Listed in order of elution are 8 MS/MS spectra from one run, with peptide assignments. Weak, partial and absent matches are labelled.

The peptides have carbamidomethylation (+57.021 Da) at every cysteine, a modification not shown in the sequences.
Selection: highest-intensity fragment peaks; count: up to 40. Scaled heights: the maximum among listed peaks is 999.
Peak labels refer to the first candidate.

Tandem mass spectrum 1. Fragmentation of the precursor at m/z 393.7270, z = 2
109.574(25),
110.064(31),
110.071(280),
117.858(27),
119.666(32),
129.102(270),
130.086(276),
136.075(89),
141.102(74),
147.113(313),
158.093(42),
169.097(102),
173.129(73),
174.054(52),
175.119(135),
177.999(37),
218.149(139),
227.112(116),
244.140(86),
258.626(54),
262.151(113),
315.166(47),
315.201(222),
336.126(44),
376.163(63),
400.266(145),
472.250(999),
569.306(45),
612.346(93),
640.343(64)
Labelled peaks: 147.113 y1 +K, 218.149 y2 +A, 315.201 y3 +P, 244.140 b2 +SR, 472.250 b4 +LD, 569.306 b5 +P, 640.343 b6 +A, 129.102 y1-H2O, 130.086 y1-NH3, 227.112 b2-NH3, 612.346 a6, 141.102 int. PA-CO, 169.097 int. PA
Top candidate: SRLDPAK [possible]
Neutral mass: 785.439 Da

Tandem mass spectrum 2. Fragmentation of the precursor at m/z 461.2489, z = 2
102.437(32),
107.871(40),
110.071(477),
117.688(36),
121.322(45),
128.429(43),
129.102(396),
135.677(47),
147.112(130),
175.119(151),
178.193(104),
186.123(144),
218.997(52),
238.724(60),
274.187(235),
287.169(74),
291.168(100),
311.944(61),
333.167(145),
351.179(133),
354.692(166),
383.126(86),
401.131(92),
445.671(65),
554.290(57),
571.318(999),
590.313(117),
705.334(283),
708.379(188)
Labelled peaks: 175.119 y1 +R, 274.187 y2 +V, 571.318 y5 +PAE, 708.379 y6 +H, 354.692 y6++, 351.179 b3 +NVH, 554.290 y5-NH3, 333.167 b3-H2O, 186.123 a2, 110.071 imm H
Top candidate: NVHPAEVR [likely]
Neutral mass: 920.483 Da

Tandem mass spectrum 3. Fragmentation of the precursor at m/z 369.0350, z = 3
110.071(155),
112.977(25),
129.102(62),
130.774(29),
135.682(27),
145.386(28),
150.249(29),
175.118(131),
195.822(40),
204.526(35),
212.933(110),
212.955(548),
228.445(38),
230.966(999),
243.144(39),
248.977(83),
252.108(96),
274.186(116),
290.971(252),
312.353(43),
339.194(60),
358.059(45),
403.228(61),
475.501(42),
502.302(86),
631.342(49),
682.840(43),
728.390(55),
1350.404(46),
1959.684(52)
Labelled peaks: nothing assigned
Top candidate: none found
Neutral mass: 1104.083 Da

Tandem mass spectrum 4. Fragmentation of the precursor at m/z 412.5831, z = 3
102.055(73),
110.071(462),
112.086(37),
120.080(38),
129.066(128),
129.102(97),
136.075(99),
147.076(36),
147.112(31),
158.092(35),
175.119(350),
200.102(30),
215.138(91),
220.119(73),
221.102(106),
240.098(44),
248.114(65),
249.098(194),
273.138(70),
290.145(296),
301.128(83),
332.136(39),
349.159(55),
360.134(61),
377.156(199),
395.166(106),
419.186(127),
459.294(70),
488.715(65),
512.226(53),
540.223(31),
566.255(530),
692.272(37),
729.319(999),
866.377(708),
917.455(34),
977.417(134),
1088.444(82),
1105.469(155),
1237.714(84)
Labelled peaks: nothing assigned
Top candidate: unassigned
Neutral mass: 1234.727 Da

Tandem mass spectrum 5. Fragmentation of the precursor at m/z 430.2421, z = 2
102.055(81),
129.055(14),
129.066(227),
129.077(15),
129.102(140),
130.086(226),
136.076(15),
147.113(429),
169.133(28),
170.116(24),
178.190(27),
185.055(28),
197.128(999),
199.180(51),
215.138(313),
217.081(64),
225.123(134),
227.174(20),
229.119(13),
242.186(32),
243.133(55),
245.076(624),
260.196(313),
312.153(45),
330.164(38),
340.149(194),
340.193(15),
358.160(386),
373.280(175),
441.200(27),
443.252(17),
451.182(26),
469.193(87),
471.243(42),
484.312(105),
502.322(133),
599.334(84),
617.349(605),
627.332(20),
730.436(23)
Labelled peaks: 147.113 y1 +K, 260.196 y2 +I, 373.280 y3 +I, 502.322 y4 +E, 617.349 y5 +D, 730.436 y6 +L, 243.133 b2 +EL, 358.160 b3 +D, 129.102 y1-H2O, 130.086 y1-NH3, 242.186 y2-H2O, 484.312 y4-H2O, 599.334 y5-H2O, 225.123 b2-H2O, 340.149 b3-H2O, 469.193 b4-H2O, 102.055 a1, 215.138 a2, 330.164 a3, 199.180 int. II-CO, 217.081 int. DE-CO, 227.174 int. II, 229.119 int. LD, 245.076 int. DE, 471.243 int. LDEI
Top candidate: ELDEIIK [likely]; alternatively ELDELLK [unlikely]; alternatively EIDELIK [unlikely]
Leucine and isoleucine cannot be told apart here.
Neutral mass: 858.470 Da

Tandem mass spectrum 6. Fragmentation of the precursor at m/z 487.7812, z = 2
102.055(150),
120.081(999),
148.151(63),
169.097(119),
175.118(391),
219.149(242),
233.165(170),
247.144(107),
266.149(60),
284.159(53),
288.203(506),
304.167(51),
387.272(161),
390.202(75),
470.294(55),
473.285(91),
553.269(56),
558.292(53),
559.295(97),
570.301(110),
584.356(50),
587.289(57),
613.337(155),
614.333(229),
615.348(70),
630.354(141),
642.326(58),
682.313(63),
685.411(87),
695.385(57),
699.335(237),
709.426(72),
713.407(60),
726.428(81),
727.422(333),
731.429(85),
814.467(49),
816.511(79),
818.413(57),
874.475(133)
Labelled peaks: nothing assigned
Top candidate: not identified
Neutral mass: 973.548 Da

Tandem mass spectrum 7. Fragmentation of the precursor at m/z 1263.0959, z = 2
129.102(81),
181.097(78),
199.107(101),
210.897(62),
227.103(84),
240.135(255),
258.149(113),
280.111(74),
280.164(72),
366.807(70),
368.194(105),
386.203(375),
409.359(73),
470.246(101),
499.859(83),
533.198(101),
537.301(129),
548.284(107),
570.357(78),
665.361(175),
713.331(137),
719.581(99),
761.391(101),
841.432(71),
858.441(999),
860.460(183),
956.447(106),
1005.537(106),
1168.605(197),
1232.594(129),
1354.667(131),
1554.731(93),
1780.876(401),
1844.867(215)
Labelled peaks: nothing assigned
Top candidate: no peptide assigned
Neutral mass: 2524.177 Da

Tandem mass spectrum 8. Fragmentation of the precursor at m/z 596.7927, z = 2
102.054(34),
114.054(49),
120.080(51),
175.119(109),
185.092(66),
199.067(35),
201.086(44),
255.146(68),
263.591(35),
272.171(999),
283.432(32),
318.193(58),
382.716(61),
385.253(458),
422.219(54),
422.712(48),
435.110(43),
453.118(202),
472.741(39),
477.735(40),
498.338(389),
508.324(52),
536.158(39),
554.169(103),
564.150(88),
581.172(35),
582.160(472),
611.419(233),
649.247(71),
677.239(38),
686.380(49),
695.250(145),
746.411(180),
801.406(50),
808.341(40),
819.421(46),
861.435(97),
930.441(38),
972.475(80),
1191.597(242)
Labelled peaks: nothing assigned
Top candidate: none found
Neutral mass: 1191.571 Da

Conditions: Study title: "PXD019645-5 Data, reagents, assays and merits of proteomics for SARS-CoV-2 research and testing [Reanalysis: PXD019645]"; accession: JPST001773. Proteins were digested with trypsin. MS instrument: Orbitrap Fusion Lumos.